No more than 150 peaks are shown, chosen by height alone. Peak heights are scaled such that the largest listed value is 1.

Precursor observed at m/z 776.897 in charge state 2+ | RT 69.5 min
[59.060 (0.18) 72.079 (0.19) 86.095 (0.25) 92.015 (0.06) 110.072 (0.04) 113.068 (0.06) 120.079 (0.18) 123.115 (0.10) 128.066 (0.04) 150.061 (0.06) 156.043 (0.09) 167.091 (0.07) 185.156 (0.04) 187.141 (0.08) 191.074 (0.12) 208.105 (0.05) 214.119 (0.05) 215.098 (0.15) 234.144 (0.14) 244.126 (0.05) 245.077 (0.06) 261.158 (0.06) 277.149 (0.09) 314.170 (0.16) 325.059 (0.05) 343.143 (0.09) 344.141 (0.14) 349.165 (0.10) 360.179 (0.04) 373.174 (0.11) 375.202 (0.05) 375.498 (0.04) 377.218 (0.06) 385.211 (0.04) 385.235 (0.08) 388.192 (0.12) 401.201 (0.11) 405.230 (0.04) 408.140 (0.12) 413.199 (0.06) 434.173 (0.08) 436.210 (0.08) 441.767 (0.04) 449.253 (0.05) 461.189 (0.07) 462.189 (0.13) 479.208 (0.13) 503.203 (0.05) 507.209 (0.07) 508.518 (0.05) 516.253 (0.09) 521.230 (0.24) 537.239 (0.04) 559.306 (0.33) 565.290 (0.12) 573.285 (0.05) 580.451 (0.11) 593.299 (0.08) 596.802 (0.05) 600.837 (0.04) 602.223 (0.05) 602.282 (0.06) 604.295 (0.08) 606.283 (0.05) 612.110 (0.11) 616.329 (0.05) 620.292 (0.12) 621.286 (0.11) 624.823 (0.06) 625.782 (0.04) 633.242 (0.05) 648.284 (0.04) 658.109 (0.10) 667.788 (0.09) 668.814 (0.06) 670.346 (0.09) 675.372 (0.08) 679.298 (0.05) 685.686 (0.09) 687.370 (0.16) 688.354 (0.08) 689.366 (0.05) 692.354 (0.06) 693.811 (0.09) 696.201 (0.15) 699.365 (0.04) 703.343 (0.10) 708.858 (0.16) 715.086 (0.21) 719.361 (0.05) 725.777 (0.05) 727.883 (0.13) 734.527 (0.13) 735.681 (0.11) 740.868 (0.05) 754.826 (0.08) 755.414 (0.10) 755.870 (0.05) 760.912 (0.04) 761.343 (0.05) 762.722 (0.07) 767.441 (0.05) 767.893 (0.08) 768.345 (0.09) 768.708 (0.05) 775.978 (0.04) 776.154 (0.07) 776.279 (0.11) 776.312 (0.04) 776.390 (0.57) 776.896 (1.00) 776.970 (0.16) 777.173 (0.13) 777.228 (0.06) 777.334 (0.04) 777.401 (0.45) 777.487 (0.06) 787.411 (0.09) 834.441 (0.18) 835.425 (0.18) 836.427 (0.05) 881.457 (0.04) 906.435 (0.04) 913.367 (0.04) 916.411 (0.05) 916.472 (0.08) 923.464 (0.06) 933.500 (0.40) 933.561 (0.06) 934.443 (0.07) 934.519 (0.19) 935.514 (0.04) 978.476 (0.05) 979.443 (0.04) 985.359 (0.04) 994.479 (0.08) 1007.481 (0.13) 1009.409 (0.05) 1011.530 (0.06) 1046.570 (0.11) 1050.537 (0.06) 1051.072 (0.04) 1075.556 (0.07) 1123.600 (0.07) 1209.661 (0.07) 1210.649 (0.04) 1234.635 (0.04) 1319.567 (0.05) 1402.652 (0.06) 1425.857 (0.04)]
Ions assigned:
234.144 → y(2)
349.165 → y(3)
559.306 → y(5)
687.370 → y(6)
834.441 → y(7)
933.500 → y(8)
1046.570 → y(9)
1209.661 → y(10)
215.098 → b(2)
344.141 → b(3)
507.209 → b(4)
620.292 → b(5)
719.361 → b(6)
994.479 → b(8)
670.346 → y(6)-17
916.472 → y(8)-17
596.802 → y(10)-17^2
602.282 → b(5)-18
479.208 → a(4)
767.893 → parent-18^2
776.896 → parent^2
375.202 → int. VFQ
408.140 → int. DEY
413.199 → int. PLDS
72.079 → immonium V
86.095 → immonium L/I
120.079 → immonium F
Leading candidate: VDEYIVFQPLDSK (very high)
Measured neutral mass: 1551.779 Da
Order taken from the database: V1-D2, P9-L10, S12-K13

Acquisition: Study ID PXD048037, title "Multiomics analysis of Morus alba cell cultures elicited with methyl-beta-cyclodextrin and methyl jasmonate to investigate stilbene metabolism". Species sampled: Morus alba. Sample details: material: suspension culture cells; extract: total protein, phenol extraction, tryptic digest. The peptides result from digestion with trypsin. Which instrument and fragmentation? 6550 iFunnel Q-TOF LC/MS and CID.